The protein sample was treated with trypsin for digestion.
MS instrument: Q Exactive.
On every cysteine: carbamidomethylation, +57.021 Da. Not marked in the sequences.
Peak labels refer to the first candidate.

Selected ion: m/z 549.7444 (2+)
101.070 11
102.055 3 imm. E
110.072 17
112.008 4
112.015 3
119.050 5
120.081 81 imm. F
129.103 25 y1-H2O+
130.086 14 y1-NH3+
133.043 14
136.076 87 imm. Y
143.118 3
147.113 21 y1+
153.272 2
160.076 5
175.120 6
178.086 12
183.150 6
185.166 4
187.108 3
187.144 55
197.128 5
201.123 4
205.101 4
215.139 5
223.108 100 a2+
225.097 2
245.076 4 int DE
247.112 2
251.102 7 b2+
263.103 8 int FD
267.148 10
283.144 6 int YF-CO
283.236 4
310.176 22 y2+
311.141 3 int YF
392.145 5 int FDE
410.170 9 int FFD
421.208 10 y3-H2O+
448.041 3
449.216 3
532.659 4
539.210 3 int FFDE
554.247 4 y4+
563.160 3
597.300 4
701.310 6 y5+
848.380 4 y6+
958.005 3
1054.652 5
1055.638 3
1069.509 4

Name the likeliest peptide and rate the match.
SYFFDEYK (0.99)

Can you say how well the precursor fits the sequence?
Theoretical m/z 549.7426; mass error +3.3 ppm.